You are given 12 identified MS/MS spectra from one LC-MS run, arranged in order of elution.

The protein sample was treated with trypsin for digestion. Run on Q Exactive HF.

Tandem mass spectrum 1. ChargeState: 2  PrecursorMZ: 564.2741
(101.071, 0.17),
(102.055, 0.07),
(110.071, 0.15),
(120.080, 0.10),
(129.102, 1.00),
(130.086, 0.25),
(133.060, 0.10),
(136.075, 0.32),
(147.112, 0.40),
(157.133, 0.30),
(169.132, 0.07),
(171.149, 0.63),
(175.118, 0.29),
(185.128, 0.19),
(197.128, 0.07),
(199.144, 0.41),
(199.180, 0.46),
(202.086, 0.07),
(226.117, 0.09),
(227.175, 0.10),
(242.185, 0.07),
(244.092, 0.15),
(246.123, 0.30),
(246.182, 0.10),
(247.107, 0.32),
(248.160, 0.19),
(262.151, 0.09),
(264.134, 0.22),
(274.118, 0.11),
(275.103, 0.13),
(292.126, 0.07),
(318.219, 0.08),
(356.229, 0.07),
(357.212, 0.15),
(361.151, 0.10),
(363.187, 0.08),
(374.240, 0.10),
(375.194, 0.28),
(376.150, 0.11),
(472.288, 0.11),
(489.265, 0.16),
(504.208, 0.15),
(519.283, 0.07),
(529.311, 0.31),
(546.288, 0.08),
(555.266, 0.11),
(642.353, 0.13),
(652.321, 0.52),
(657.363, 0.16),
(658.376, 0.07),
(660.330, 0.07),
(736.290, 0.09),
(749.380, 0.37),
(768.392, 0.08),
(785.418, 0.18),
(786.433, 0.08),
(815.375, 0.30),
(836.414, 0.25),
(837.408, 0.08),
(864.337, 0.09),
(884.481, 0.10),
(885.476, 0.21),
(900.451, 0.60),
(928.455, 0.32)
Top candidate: QYSPYDQVK, 99%
Error: +3.7 ppm | Bond coverage: 7 of 8 | Precursor neutral mass: 1126.534 Da
Identified fragments: 101.07 (a1); 129.10 (y1-H2O); 130.09 (y1-NH3); 136.08 (immonium Y); 147.11 (y1); 246.18 (y2); 264.13 (a2); 274.12 (b2-H2O); 275.10 (b2-NH3); 292.13 (b2); 356.23 (y3-H2O); 357.21 (y3-NH3); 361.15 (b3-H2O); 374.24 (y3); 375.19 (y6²⁺); 376.15 (internal-PYD); 489.27 (y4); 504.21 (internal-PYDQ); 555.27 (precursor-H2O²⁺); 652.32 (y5); 736.29 (b6-H2O); 749.38 (y6); 836.41 (y7)

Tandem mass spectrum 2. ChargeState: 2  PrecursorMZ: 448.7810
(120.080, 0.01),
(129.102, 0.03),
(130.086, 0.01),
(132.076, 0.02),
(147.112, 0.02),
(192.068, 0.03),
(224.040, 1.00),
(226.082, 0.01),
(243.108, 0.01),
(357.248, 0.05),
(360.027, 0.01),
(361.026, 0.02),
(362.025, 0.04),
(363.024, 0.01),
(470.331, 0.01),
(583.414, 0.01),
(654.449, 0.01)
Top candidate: NQAILPLK, 90%
Error: -1.8 ppm | Bond coverage: 5 of 7 | Precursor neutral mass: 895.547 Da
Identified fragments: 129.10 (y1-H2O); 130.09 (y1-NH3); 147.11 (y1); 226.08 (b2-NH3); 243.11 (b2); 357.25 (y3); 470.33 (y4); 583.41 (y5); 654.45 (y6)

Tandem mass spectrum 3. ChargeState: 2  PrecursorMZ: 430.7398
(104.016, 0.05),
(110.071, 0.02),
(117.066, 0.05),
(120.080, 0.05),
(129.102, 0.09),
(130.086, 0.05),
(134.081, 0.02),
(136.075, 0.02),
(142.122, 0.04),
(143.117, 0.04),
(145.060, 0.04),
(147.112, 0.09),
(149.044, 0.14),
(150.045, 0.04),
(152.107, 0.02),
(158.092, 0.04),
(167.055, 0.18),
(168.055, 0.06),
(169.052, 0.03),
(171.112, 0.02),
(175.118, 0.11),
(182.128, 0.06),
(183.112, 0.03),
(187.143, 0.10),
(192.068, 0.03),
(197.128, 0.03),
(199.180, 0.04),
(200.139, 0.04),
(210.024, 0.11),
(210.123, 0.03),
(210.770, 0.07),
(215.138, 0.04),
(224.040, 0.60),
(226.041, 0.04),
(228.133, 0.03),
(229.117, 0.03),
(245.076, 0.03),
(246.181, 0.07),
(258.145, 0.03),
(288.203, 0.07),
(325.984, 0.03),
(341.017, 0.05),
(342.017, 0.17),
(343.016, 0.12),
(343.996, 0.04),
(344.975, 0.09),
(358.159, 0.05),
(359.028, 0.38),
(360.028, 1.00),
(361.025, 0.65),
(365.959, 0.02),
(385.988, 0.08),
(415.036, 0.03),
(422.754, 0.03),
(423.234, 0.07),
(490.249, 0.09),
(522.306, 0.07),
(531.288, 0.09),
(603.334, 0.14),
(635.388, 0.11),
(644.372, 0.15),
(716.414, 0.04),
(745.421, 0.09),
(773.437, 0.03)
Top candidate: SGLLDEVK, 90%
Error: -0.1 ppm | Bond coverage: 6 of 7 | Precursor neutral mass: 859.465 Da
Identified fragments: 117.07 (a2); 129.10 (y1-H2O); 130.09 (y1-NH3); 145.06 (b2); 147.11 (y1); 246.18 (y2); 258.15 (b3); 490.25 (y4); 603.33 (y5); 716.41 (y6); 773.44 (y7)

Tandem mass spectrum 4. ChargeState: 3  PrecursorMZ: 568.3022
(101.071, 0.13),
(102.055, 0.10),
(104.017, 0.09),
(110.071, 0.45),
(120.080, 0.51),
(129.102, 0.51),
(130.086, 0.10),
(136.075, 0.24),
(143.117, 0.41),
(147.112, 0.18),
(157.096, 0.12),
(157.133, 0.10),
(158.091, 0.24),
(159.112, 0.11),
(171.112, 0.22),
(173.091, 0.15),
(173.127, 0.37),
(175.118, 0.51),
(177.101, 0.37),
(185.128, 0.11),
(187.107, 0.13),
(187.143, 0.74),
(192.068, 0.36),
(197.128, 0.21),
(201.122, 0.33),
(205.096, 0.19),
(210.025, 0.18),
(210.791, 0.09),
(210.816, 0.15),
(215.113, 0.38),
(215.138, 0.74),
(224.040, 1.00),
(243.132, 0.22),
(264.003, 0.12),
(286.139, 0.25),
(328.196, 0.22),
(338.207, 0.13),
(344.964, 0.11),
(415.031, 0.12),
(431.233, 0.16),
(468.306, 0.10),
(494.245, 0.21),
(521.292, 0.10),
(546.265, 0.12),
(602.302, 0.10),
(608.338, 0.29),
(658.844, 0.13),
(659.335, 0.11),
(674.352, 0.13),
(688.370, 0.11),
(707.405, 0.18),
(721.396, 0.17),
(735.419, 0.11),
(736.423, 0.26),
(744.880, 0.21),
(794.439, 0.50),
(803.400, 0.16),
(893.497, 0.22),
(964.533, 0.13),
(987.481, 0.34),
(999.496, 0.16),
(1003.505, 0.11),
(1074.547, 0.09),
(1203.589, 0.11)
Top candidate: TLTALEASLEKDQQR, 99%
Error: -2.9 ppm | Bond coverage: 10 of 14 | Precursor neutral mass: 1701.885 Da
Identified fragments: 101.07 (immonium Q); 102.06 (immonium E); 158.09 (y1-NH3); 175.12 (y1); 187.14 (a2); 197.13 (b2-H2O); 215.14 (b2); 431.23 (y3); 546.27 (y4); 602.30 (y10²⁺); 658.84 (y11²⁺); 674.35 (y5); 744.88 (y13²⁺); 803.40 (y6); 1003.51 (y8); 1074.55 (y9); 1203.59 (y10)

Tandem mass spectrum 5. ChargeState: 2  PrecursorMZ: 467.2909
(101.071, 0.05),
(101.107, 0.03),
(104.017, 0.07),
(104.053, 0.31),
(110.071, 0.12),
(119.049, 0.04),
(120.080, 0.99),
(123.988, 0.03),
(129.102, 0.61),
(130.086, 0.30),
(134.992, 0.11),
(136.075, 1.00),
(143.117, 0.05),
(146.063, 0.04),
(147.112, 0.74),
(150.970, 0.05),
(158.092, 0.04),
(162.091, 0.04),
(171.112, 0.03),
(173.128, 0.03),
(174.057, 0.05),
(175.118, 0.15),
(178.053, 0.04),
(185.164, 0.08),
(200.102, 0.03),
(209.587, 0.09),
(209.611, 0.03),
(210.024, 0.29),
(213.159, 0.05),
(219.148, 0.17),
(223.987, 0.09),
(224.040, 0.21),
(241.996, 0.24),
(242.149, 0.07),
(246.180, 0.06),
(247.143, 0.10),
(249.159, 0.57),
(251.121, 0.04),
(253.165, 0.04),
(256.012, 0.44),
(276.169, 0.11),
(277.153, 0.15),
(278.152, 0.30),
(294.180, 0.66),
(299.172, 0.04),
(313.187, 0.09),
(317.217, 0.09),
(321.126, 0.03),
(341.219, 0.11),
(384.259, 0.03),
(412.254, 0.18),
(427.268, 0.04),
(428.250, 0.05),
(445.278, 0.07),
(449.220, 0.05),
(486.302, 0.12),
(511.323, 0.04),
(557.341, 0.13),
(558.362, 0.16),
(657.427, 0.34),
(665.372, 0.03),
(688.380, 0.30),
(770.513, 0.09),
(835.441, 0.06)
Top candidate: YLVLQAVK, 99%
Error: -2.4 ppm | Bond coverage: 7 of 7 | Precursor neutral mass: 932.567 Da
Identified fragments: 101.07 (immonium Q); 101.11 (immonium K); 129.10 (y1-H2O); 130.09 (y1-NH3); 136.08 (immonium Y); 147.11 (y1); 246.18 (y2); 249.16 (a2); 277.15 (b2); 299.17 (internal-QAV); 313.19 (internal-LQA); 317.22 (y3); 341.22 (internal-VLQ); 412.25 (internal-VLQA); 427.27 (y4-H2O); 428.25 (y4-NH3); 445.28 (y4); 558.36 (y5); 657.43 (y6); 770.51 (y7)
Probably co-isolated: VFMAPLTR, 2+, precursor 467.76. Ions: 175.12 (y1); 247.14 (b2); 449.22 (b4); 486.30 (y4); 557.34 (y5); 688.38 (y6); 835.44 (y7)

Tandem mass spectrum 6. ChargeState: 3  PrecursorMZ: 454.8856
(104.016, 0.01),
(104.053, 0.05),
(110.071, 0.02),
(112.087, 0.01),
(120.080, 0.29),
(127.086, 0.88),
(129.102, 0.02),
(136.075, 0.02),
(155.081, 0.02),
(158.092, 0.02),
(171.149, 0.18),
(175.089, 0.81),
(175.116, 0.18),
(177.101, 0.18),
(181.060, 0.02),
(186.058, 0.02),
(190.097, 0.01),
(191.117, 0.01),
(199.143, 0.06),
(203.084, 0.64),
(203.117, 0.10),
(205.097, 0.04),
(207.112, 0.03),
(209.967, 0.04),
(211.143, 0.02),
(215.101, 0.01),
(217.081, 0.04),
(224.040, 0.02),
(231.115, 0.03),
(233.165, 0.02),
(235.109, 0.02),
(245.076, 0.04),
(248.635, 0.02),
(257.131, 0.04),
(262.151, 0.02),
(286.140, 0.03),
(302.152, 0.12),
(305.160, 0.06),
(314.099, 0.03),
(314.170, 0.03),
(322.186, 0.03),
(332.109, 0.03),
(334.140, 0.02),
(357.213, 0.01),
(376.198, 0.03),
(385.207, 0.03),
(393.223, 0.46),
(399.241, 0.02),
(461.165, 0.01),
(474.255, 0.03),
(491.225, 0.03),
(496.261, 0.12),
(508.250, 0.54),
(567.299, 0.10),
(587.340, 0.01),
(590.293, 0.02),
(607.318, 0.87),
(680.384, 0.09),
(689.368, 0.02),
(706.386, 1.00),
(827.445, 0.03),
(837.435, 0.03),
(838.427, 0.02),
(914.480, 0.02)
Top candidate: GFDESFLAPHSR, 90%
Error: -1.1 ppm | Bond coverage: 8 of 11 | Precursor neutral mass: 1361.635 Da
Identified fragments: 110.07 (immonium H); 112.09 (immonium R-NH3); 120.08 (immonium F); 158.09 (y1-NH3); 175.12 (y1); 177.10 (a2); 205.10 (b2); 248.64 (y4²⁺); 262.15 (y2); 496.26 (y4); 567.30 (y5); 680.38 (y6); 827.45 (y7); 914.48 (y8)
Probably co-isolated: AMVVDAFR, 2+, precursor 454.74. Ions: 203.08 (b2); 302.15 (b3); 322.19 (y2); 393.22 (y3); 508.25 (y4); 607.32 (y5); 706.39 (y6)

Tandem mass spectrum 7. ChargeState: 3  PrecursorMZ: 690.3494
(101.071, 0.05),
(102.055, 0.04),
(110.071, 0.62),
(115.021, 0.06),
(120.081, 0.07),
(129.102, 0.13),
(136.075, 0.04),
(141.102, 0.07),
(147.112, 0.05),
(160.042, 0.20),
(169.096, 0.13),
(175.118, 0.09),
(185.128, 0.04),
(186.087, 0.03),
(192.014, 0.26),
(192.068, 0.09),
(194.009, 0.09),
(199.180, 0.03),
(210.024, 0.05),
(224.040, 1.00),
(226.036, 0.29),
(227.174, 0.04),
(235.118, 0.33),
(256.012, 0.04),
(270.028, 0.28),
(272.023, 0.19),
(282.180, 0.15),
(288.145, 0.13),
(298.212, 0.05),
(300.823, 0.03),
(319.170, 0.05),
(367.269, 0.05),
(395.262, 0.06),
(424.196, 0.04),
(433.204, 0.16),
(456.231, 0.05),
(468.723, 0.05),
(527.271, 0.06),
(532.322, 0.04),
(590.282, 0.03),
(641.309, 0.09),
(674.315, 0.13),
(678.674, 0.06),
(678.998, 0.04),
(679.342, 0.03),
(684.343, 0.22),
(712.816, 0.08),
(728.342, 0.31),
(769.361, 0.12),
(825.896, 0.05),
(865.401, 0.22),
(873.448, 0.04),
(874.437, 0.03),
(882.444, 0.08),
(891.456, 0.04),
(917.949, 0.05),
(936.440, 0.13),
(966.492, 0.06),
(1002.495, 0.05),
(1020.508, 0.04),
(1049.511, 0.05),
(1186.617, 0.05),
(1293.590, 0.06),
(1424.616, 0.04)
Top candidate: HPALILMDELAHSNAHGSR, 99%
Error: -0.4 ppm | Bond coverage: 16 of 18 | Precursor neutral mass: 2068.026 Da
Identified fragments: 102.06 (immonium E); 110.07 (immonium H); 141.10 (internal-PA-CO); 169.10 (internal-PA); 175.12 (y1); 185.13 (internal-AL); 186.09 (internal-NA); 199.18 (internal-LI-CO); 227.17 (internal-LI); 235.12 (b2); 282.18 (internal-PAL); 288.15 (b3-H2O); 298.21 (internal-ALI); 319.17 (y3); 395.26 (internal-PALI); 424.20 (y8-H2O²⁺); 433.20 (y8²⁺); 456.23 (y4); 468.72 (y9²⁺); 527.27 (y5); 532.32 (b5); 641.31 (y6); 684.34 (precursor-H2O³⁺); 712.82 (y13²⁺); 728.34 (y7); 769.36 (y14²⁺); 825.90 (y15²⁺); 865.40 (y8); 873.45 (b8-H2O); 882.44 (y16²⁺); 917.95 (y17²⁺); 936.44 (y9); 966.49 (y18²⁺); 1002.50 (b9-H2O); 1020.51 (b9); 1049.51 (y10); 1186.62 (b11-H2O); 1293.59 (y12); 1424.62 (y13)

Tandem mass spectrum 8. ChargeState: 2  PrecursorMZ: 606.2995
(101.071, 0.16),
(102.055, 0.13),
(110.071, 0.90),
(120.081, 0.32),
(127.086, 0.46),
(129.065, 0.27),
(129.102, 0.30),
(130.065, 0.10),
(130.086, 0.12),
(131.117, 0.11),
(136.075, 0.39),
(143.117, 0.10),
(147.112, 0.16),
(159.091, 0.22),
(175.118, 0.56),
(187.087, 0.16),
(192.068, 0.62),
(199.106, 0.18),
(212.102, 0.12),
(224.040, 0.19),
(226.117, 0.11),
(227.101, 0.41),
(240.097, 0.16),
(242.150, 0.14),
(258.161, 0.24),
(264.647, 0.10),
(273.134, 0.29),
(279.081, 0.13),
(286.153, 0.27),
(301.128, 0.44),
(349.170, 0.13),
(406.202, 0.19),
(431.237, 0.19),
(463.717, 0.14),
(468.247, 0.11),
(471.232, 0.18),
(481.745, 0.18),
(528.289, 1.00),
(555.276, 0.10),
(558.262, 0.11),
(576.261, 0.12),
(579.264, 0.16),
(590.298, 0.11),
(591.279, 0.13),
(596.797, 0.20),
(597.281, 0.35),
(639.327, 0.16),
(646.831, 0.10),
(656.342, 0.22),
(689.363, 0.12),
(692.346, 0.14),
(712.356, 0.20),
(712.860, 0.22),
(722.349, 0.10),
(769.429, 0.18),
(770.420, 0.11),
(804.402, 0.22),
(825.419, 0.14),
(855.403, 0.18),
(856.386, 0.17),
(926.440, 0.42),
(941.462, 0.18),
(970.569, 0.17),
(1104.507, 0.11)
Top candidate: VWAYLTESDK, 99%
Error: -2.1 ppm | Bond coverage: 6 of 9 | Precursor neutral mass: 1210.584 Da
Identified fragments: 102.06 (immonium E); 129.10 (y1-H2O); 130.09 (y1-NH3); 136.08 (immonium Y); 147.11 (y1); 159.09 (immonium W); 258.16 (a2); 286.15 (b2); 349.17 (y3); 579.26 (y5); 692.35 (y6); 855.40 (y7); 926.44 (y8)
Probably co-isolated: HYGLSPLGHFTVNPEIQPGAQR, 4+, precursor 605.31. Ions: 175.12 (y1); 301.13 (b2); 431.24 (y4); 471.23 (b4); 528.29 (y5); 558.26 (b5); 656.34 (y6); 769.43 (y7); 825.42 (b8)

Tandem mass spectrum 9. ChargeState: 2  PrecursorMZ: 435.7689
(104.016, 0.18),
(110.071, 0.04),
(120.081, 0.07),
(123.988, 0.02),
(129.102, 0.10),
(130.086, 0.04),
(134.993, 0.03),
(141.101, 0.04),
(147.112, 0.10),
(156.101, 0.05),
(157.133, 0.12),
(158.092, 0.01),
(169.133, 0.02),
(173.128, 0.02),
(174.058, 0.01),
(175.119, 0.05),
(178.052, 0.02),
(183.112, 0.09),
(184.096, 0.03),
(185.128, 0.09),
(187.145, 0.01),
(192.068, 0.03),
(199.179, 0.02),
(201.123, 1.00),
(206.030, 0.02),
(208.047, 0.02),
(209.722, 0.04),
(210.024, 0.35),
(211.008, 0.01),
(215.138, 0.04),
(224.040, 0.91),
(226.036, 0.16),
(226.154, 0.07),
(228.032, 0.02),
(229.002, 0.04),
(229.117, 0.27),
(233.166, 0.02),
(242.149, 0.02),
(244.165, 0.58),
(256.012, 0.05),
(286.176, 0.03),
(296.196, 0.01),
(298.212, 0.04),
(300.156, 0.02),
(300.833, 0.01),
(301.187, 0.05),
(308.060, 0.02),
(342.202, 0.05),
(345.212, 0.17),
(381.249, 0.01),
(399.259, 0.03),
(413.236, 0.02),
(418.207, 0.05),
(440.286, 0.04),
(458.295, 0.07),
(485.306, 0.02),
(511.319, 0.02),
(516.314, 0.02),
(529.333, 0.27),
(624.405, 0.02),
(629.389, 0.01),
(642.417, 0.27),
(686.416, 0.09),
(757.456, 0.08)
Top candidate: DLLAITPK, 99%
Error: +1.2 ppm | Bond coverage: 6 of 7 | Precursor neutral mass: 869.523 Da
Identified fragments: 129.10 (y1-H2O); 130.09 (y1-NH3); 147.11 (y1); 157.13 (internal-LA-CO); 185.13 (internal-LA); 187.15 (internal-IT-CO); 201.12 (a2); 215.14 (internal-IT); 226.15 (y2-H2O); 229.12 (b2); 244.17 (y2); 286.18 (internal-AIT); 298.21 (internal-LLA); 342.20 (b3); 345.21 (y3); 399.26 (internal-LAIT); 413.24 (b4); 440.29 (y4-H2O); 458.30 (y4); 511.32 (y5-H2O); 529.33 (y5); 624.41 (y6-H2O); 642.42 (y6)

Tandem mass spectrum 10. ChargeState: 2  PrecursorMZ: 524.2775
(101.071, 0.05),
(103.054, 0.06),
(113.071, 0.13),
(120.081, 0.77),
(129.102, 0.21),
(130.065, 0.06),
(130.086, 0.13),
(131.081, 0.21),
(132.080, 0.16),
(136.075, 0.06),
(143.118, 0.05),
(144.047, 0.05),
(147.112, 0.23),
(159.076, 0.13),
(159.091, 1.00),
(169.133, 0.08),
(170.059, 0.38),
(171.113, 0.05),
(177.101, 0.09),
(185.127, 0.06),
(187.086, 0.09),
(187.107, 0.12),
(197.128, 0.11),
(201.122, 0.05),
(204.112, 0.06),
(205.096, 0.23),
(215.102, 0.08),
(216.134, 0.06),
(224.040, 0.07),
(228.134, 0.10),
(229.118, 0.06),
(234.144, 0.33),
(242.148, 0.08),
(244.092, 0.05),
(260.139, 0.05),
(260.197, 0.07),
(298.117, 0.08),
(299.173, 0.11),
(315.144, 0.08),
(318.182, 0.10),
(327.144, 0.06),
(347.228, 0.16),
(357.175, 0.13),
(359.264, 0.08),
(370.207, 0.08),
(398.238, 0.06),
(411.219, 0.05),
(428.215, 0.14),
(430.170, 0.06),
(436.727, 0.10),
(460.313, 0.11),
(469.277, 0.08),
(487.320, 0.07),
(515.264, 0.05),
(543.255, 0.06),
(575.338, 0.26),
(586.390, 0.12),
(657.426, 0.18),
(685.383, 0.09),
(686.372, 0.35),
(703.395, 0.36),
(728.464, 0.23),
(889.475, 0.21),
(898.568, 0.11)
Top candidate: GTWQDLLSK, 99%
Error: +0.8 ppm | Bond coverage: 7 of 8 | Precursor neutral mass: 1046.540 Da
Identified fragments: 101.07 (immonium Q); 129.10 (y1-H2O); 130.09 (y1-NH3); 131.08 (a2); 147.11 (y1); 159.08 (b2); 159.09 (immonium W); 201.12 (internal-LS); 216.13 (y2-H2O); 229.12 (internal-DL); 234.14 (y2); 244.09 (internal-QD); 315.14 (internal-WQ); 327.14 (b3-H2O); 347.23 (y3); 357.18 (internal-QDL); 430.17 (internal-WQD); 436.73 (y7-NH3²⁺); 460.31 (y4); 543.26 (internal-WQDL); 575.34 (y5); 685.38 (y6-H2O); 686.37 (y6-NH3); 703.40 (y6); 889.48 (y7)

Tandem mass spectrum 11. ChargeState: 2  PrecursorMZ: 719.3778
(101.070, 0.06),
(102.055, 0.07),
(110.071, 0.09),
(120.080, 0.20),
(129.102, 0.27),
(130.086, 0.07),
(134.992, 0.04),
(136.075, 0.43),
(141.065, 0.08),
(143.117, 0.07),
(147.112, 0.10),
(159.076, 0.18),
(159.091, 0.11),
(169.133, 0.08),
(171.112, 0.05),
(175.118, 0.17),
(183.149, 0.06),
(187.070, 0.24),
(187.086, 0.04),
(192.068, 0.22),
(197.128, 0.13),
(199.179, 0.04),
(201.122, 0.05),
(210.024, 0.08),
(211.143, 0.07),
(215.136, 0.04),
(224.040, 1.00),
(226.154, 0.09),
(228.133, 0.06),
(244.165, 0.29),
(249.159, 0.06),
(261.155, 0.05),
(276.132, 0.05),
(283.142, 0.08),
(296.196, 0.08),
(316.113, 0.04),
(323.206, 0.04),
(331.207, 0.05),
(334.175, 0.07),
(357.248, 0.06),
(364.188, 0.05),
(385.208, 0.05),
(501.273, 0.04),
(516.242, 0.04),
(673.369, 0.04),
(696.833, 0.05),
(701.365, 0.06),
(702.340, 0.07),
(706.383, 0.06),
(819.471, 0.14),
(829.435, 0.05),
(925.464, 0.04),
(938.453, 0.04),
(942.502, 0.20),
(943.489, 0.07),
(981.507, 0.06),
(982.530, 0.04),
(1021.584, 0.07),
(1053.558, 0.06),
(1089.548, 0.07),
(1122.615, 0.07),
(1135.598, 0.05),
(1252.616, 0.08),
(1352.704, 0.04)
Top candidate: GEETSTLSYLLPK, 99%
Error: +0.8 ppm | Bond coverage: 6 of 12 | Precursor neutral mass: 1436.741 Da
Identified fragments: 102.06 (immonium E); 129.10 (y1-H2O); 130.09 (y1-NH3); 136.08 (immonium Y); 147.11 (y1); 159.08 (a2); 187.07 (b2); 226.15 (y2-H2O); 244.17 (y2); 316.11 (b3); 357.25 (y3); 364.19 (internal-LSY); 1021.58 (y9)

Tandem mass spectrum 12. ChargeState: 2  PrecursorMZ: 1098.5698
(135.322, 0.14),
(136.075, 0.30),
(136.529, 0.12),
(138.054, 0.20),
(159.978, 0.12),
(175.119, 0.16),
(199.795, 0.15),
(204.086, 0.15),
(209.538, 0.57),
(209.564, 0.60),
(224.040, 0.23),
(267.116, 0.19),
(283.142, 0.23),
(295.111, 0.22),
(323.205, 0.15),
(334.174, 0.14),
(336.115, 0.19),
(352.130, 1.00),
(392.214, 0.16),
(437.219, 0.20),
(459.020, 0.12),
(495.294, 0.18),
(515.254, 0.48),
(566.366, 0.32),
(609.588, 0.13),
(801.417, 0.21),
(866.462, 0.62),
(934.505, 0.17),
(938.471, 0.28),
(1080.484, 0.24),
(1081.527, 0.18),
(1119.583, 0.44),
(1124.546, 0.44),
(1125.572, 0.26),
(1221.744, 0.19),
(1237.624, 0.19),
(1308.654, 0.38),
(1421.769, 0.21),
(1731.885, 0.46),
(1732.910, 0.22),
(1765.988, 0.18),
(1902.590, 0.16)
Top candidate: MYGLPAAAIAIWHSAKPENR, 99%
Error: -2.7 ppm | Bond coverage: 11 of 19 | Precursor neutral mass: 2195.125 Da
Identified fragments: 136.08 (immonium Y); 175.12 (y1); 267.12 (a2); 295.11 (b2); 334.17 (internal-YGL); 352.13 (b3); 515.25 (y4); 801.42 (y7); 866.46 (y16²⁺); 938.47 (y8); 1124.55 (y9); 1237.62 (y10); 1308.65 (y11); 1421.77 (y12); 1731.89 (y16)